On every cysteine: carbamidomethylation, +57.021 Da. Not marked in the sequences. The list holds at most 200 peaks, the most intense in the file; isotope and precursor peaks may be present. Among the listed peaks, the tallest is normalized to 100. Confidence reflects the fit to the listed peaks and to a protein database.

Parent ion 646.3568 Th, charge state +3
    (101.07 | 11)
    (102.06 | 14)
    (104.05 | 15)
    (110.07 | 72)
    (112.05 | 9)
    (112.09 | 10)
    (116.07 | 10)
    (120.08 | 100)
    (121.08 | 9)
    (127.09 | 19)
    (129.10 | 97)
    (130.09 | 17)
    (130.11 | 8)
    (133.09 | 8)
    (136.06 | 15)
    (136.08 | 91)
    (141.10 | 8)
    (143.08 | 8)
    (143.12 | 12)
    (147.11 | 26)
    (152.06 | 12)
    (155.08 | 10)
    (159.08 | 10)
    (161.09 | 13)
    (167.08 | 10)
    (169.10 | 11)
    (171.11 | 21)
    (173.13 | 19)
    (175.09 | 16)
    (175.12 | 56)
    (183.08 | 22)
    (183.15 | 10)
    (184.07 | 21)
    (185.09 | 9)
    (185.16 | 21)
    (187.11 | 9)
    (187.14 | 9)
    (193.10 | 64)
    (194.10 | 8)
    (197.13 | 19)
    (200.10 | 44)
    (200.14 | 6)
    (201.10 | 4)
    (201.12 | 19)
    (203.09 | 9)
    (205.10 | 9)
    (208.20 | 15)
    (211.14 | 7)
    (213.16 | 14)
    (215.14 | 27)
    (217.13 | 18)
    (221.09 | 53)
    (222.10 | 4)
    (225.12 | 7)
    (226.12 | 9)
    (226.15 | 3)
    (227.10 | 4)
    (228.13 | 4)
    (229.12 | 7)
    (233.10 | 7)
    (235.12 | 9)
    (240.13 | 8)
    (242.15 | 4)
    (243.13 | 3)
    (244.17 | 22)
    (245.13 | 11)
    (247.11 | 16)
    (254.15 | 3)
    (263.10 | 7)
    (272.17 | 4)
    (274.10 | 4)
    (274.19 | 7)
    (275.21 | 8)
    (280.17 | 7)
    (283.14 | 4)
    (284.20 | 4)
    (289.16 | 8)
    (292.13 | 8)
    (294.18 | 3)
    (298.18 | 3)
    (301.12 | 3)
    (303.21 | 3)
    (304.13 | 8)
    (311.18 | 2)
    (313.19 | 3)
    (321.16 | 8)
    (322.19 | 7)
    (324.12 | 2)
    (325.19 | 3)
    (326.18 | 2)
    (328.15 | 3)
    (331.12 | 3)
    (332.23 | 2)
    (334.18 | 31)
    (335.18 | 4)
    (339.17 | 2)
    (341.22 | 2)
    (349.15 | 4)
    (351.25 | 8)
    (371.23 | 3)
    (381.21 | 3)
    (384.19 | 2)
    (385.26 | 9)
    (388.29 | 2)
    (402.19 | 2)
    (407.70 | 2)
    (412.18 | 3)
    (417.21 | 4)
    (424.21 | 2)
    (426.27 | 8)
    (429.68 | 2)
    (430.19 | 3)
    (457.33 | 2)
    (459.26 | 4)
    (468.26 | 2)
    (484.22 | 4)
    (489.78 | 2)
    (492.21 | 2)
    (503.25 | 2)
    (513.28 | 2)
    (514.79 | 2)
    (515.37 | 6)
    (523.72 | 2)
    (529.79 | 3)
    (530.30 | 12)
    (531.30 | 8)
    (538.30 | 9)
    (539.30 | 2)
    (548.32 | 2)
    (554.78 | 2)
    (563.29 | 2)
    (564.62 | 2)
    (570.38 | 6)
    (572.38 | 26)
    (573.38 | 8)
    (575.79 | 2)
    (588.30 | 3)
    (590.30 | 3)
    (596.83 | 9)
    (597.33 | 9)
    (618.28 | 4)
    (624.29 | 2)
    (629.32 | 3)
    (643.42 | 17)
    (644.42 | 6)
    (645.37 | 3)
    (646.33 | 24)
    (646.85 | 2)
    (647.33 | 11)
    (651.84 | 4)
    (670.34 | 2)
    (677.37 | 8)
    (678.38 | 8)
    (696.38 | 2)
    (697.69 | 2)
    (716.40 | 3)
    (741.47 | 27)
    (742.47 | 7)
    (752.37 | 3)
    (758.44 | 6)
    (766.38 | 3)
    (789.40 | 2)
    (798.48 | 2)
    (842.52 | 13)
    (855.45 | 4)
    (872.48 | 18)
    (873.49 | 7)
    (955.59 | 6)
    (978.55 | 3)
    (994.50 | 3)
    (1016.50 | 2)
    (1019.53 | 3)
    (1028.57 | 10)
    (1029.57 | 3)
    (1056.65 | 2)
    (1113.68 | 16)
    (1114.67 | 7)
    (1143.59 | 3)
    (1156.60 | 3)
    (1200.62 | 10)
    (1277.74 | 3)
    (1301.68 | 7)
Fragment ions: 175.12 is y(1) +R, 303.21 is y(2) +K, 515.37 is y(4) +VI, 741.47 is y(6) +PE, 371.23 is y(6)²⁺, 842.52 is y(7) +T, 955.59 is y(8) +L, 1056.65 is y(9) +T, 1113.68 is y(10) +G, 200.10 is b(2) +AQ, 313.19 is b(3) +I, 200.14 is y(3)-NH3²⁺, 183.08 is b(2)-NH3, 101.07 is imm(Q), 102.06 is imm(E), 112.09 is imm(R-NH3), 136.08 is imm(Y), 201.10 is b(2) isotope, 742.47 is y(6) isotope, 1114.67 is y(10) isotope
Top hit: AQIGAGYYGTLTPEVIKR
Confidence: 90%
Elemental formula: C88H141N23O26
Calculated mass: 1936.0418 Da
Mass error: +3.5 ppm
Bonds covered: 10 of 17
Source protein: Glycine cleavage system P protein (NCU02475, Q7SG89)
Taxon: Neurospora crassa
Residues whose order the peaks leave open: A1-Q2, G4-Y8, P13-E14, V15-I16

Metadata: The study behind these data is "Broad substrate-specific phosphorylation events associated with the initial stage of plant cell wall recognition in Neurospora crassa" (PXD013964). The sample under study is from Neurospora crassa. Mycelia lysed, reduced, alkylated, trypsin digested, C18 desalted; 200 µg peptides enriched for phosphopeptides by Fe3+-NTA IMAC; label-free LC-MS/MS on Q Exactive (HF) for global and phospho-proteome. Sample details: strain: FGSC 2489; genotype: wild type; medium: Vogel's salts, pre-grown on 2% sucrose; treatment: cellobiose; dose: 0.5%; time: 2 minute; extract: IMAC phosphopeptide enrichment. Digested with trypsin.